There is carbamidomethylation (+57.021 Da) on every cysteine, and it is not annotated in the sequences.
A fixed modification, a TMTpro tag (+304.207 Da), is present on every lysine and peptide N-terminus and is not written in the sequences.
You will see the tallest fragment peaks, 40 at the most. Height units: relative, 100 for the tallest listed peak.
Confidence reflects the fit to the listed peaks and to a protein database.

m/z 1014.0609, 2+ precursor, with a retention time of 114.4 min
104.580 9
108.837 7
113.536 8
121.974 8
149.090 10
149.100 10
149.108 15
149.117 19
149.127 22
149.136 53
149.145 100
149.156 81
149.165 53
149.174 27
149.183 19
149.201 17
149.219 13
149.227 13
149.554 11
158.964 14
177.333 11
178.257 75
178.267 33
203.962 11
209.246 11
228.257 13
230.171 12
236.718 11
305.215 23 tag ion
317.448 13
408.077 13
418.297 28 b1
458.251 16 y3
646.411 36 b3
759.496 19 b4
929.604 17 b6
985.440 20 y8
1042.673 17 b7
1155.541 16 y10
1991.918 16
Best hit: ILDIIGLPGEEDWPR, probability 99%
Mods: only the fixed ones
Molecular formula: C87[13C]7H148N20[15N]2O27
Theoretical neutral mass: 2026.1060 Da
Precursor mass error: +0.6 ppm
Share of listed intensity explained: 21%
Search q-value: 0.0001
Protein: Cyclin-dependent kinase 6 (Cdk6, Q64261)
Taxon: Mus musculus
Precursor neutral mass: 2026.107 Da
Stretches of unproven order: L2-D3, P8-D12, W13-R15

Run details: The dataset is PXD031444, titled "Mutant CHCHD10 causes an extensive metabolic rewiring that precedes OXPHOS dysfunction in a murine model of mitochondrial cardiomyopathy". This sample is of Mus musculus origin. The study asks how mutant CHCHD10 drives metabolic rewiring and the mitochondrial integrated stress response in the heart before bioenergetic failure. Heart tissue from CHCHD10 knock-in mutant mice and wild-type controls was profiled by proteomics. Experimental condition: material: heart. Enzymatic digestion was performed using trypsin. The instrument was Orbitrap Fusion Lumos, and the fragmentation method was HCD.